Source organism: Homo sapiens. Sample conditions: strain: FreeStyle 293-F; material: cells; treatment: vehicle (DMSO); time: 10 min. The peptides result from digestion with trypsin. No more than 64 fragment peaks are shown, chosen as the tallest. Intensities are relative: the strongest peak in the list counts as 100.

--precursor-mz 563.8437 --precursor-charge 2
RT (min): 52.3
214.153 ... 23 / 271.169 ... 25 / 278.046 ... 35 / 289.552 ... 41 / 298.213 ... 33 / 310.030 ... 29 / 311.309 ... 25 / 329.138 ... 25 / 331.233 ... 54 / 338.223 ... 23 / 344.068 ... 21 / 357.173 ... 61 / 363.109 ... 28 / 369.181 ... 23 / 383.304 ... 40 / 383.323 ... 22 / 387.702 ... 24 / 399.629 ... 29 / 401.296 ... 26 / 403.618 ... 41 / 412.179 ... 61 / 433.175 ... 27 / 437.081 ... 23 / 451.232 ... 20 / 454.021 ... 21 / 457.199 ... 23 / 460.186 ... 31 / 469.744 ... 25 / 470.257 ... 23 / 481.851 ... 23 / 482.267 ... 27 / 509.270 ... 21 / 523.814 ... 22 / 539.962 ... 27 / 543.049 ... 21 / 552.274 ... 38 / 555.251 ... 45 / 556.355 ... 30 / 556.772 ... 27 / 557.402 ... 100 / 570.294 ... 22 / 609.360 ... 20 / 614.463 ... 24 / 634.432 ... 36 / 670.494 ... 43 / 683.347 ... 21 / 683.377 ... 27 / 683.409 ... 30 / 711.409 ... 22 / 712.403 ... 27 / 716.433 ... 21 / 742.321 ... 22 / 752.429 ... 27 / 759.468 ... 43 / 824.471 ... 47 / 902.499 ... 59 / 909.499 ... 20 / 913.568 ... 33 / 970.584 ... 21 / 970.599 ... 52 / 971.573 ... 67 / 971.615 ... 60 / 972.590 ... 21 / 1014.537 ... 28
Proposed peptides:
  (+57.02)-VGDQILLAIK	75%
  none of these	25%
Peak assignments: y3+ 331.23 | y5+ 557.40 | y6+ 670.49 | y8+ 913.57 | y9+ 970.60 | b4+ 457.20 | b5+ 570.29 | b6+ 683.38 | b5-H2O+ 552.27